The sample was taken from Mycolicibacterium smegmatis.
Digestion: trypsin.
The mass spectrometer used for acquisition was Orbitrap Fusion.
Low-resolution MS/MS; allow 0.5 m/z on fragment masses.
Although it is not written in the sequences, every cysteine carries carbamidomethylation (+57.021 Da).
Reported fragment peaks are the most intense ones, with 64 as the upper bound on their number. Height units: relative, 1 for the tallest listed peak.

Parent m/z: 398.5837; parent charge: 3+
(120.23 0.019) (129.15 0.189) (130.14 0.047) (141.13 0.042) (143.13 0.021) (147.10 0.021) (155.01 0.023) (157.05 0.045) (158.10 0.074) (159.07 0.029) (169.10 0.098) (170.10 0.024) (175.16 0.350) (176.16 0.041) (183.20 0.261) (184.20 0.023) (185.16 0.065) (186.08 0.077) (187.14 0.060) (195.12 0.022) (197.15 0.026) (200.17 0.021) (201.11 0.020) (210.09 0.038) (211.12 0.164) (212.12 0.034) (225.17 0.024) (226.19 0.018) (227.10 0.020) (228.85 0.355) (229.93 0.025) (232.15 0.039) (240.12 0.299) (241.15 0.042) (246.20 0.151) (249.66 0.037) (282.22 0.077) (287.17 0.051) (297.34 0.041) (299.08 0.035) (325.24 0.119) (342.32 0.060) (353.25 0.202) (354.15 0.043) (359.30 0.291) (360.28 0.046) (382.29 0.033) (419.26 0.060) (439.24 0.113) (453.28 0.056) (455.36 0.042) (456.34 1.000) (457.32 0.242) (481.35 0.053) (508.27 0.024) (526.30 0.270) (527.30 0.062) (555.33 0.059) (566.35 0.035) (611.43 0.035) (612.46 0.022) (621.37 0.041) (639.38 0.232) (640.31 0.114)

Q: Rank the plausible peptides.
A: TGKPAALVPLAR
P(correct): 0.99

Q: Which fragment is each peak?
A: y1+ (175.16); y2+ (246.20); y3+ (359.30); y4+ (456.34); y4++ (228.85); y5+ (555.33); b3+ (287.17); b5+ (455.36); b6+ (526.30); b7+ (639.38); y4-NH3+ (439.24); b2-H2O+ (141.13); y3+ isotope (360.28); y4+ isotope (457.32); b6+ isotope (527.30); b7+ isotope (640.31)

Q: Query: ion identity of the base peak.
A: That peak, m/z 456.34, is y4+: the last 4 residues (PLAR), charge 1+.